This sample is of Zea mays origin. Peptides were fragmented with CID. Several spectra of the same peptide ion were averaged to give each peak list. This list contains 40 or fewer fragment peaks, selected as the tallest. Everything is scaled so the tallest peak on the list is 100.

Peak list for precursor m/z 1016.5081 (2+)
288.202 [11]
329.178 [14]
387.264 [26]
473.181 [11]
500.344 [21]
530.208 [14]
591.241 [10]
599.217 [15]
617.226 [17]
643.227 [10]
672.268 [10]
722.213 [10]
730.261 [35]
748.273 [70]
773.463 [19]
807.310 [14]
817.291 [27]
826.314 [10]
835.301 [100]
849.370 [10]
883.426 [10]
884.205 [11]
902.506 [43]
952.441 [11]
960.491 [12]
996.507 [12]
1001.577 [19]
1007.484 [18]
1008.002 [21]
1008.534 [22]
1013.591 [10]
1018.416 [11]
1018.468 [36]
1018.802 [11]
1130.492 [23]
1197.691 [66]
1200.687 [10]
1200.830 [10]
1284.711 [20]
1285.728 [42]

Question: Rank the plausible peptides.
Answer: DLDEGSMSPVVEC[+57.0215]LLVLR (confident)

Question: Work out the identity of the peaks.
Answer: 288.202 -> y2+, 387.264 -> y3+, 500.344 -> y4+, 773.463 -> y6+, 902.506 -> y7+, 1001.577 -> y8+, 1197.691 -> y10+, 1284.711 -> y11+, 473.181 -> b4+, 530.208 -> b5+, 617.226 -> b6+, 748.273 -> b7+, 835.301 -> b8+, 1130.492 -> b11+, 599.217 -> b6-H2O+, 730.261 -> b7-H2O+, 817.291 -> b8-H2O+, 807.310 -> a8+, 1007.484 -> precursor-H2O++, 1008.002 -> precursor-NH3++